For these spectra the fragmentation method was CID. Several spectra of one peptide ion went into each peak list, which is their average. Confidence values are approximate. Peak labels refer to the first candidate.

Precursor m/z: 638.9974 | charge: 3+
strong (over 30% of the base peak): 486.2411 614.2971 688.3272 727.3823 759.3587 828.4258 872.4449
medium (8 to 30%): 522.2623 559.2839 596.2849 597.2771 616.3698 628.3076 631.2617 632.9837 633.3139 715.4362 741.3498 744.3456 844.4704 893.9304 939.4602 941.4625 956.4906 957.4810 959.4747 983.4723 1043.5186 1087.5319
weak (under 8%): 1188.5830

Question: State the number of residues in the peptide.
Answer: Length: 17 residues.

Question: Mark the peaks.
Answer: 486.2411 y(4) | 614.2971 y(5) | 727.3823 y(6) | 828.4258 y(7) | 956.4906 y(8) | 1043.5186 y(9) | 522.2623 y(9)^2+ | 893.9304 y(16)^2+ | 596.2849 y(16)^3+ | 559.2839 b(5) | 688.3272 b(6) | 759.3587 b(7) | 872.4449 b(8) | 959.4747 b(9) | 1087.5319 b(10) | 1188.5830 b(11) | 597.2771 y(5)-NH3 | 939.4602 y(8)-NH3 | 741.3498 b(7)-H2O | 941.4625 b(9)-H2O | 632.9837 prec-H2O^3+ | 633.3139 prec-NH3^3+ | 631.2617 internal PTMTEA | 957.4810 y(8) isotope

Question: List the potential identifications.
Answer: KPTMTEALSQTLQAMHK
Confidence: 99%